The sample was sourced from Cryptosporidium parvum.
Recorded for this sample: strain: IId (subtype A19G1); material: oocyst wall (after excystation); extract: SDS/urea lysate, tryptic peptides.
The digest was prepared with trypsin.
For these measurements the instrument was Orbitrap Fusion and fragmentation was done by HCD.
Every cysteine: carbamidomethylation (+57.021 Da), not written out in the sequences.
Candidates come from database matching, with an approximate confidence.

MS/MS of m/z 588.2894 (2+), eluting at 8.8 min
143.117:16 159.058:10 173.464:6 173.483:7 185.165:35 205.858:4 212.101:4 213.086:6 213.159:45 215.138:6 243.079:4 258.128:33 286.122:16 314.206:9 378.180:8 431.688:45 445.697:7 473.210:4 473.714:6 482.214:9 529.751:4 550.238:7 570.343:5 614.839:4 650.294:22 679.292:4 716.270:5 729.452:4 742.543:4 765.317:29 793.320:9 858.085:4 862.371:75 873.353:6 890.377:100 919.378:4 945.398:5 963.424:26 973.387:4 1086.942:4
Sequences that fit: {"VLTPDGSQCAK": "confident"}
Calculated mass: 1174.5652 Da; Matched intensity: 54%; Protein's organism: Cryptosporidium parvum; Precursor neutral mass: 1174.564 Da; Cleavage: one end was not made by the enzyme; Order not shown by the fragments: V1-L2, G6-Q8, C9-K11
Peak identities: 378.18: y3, 650.29: y6, 765.32: y7, 862.37: y8, 431.69: y8^2, 963.42: y9, 482.21: y9^2, 213.16: b2, 314.21: b3, 945.40: y9-18, 473.21: y9-18^2, 529.75: y10-18^2, 185.17: a2, 213.09: internal PD, 215.14: internal LT